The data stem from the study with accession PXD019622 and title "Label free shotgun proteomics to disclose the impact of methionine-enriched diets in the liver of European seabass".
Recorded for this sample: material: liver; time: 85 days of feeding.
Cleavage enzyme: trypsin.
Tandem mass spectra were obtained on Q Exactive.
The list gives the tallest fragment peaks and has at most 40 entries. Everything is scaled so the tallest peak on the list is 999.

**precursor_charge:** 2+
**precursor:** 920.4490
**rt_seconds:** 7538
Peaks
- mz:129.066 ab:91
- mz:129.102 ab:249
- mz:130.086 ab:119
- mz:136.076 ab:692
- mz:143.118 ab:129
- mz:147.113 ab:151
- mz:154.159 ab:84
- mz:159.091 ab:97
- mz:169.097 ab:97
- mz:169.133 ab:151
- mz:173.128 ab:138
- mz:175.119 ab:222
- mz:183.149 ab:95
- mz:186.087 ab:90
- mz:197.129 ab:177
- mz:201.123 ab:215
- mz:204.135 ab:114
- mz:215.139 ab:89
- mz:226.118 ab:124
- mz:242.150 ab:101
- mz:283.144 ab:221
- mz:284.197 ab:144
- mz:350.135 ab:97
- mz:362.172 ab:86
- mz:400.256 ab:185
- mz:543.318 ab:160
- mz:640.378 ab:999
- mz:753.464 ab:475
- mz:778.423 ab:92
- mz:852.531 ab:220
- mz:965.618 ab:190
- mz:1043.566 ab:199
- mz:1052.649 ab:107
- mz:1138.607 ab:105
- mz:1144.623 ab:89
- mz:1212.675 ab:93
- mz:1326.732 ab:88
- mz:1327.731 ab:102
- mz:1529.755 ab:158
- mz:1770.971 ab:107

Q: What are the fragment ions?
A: 175.119 [y1 +R], 640.378 [y6], 753.464 [y7 +L], 852.531 [y8 +V], 965.618 [y9 +L], 1052.649 [y10 +S], 1212.675 [y11 +C(+57.02)], 1529.755 [y14 +DSD], 283.144 [a2], 173.128 [int SL-CO], 201.123 [int SL], 350.135 [int FDS], 136.076 [imm Y]

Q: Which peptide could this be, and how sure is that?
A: YFDSDC(+57.02)SLVLPSPLAR
Certainty: 99%
Competing matches: none found

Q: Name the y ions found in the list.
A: y1, y6, y7, y8, y9, y10, y11 and y14.

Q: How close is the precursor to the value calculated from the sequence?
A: By calculation the m/z is 920.4509, which means an error of -2.1 ppm.

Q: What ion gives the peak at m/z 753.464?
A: m/z 753.464 represents y7, namely the last 7 residues (LPSPLAR), charge 1+.

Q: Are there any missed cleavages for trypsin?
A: None were missed.